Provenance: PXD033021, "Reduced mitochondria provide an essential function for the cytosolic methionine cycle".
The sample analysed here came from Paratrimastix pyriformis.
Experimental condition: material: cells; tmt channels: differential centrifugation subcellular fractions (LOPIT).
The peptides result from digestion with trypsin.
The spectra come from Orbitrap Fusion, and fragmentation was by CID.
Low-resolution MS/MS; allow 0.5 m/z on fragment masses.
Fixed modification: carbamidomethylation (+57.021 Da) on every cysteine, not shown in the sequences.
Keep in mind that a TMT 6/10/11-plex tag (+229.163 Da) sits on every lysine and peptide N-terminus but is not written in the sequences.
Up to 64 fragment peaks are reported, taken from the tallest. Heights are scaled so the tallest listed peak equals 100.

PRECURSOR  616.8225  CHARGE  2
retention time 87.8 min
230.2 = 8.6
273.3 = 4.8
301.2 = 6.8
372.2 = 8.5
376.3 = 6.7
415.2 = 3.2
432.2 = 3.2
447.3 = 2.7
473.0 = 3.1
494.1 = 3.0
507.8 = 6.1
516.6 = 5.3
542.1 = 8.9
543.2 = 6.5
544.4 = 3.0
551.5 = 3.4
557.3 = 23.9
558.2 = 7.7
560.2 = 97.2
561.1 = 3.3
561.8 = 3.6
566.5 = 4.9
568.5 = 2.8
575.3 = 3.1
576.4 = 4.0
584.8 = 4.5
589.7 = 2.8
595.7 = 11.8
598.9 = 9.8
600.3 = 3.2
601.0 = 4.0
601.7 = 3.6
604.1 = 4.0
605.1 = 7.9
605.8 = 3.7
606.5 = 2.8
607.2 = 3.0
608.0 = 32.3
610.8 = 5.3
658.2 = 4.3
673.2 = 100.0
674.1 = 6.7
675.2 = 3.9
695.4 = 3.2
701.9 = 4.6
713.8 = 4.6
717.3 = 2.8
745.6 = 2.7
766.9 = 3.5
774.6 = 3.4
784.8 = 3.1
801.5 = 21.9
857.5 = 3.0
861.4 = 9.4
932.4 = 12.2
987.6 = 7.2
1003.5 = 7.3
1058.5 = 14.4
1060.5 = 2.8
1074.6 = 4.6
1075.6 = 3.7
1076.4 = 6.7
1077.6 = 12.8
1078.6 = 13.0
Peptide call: AAWDQWAR - 0.99
Molecular formula: C54[13C]4H82N15[15N]O14 | Theoretical neutral mass: 1231.6301 Da | Explained intensity: 56% | Bond coverage: 6 of 7 | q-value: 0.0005 | Taxon: Paratrimastix pyriformis | Order taken from the database: W3-D4
Explained peaks: y3 at 432.2, y4 at 560.2, y6 at 861.4, y7 at 932.4, b1 at 301.2, b2 at 372.2, b4 at 673.2, b5 at 801.5, b6 at 987.6, b7 at 1058.5, y3-NH3 at 415.2, a1 at 273.3, precursor-H2O++ at 608.0, y4 M+1 at 561.1, b4 M+1 at 674.1